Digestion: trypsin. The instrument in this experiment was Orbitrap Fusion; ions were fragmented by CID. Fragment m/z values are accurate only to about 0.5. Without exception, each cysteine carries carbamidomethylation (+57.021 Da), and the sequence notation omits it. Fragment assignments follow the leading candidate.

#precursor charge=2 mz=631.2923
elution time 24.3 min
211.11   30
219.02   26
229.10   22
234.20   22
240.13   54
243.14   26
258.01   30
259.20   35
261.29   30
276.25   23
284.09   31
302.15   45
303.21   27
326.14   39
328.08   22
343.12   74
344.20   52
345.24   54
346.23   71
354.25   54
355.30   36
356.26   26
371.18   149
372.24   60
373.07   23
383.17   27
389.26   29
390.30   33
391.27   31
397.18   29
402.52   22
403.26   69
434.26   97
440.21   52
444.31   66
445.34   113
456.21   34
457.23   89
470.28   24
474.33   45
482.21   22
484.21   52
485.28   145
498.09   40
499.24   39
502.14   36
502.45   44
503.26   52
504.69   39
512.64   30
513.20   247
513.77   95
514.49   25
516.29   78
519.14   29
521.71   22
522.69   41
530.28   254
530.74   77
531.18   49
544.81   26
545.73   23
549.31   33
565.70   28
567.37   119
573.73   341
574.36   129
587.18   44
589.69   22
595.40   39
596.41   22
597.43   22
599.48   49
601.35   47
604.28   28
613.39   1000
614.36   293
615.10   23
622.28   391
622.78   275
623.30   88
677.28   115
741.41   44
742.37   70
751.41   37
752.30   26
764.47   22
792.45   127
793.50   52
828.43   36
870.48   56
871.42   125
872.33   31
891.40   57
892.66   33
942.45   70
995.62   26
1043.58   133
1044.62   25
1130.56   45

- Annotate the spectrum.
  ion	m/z
y3	434.26
y4	549.31
y5	677.28
y6	792.45
y7	891.40
y9²⁺	530.28
y10²⁺	573.73
b4	371.18
b5	470.28
b8	828.43
b6-H2O	567.37
b9-NH3	942.45
precursor-H2O²⁺	622.28
y6 iso1	793.50

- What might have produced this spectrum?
  * DSPAVDKDMQR (confidence 0.99)

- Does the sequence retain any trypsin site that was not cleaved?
  The missed-cleavage count is 1, with no cut after K7.

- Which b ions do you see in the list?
  b4, b5 and b8.

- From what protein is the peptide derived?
  MIR domain-containing protein (AB1Y20_006454, A0AB34IY65), residues 1266 to 1276.

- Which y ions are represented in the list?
  y3, y4, y5, y6, y7, y9 and y10.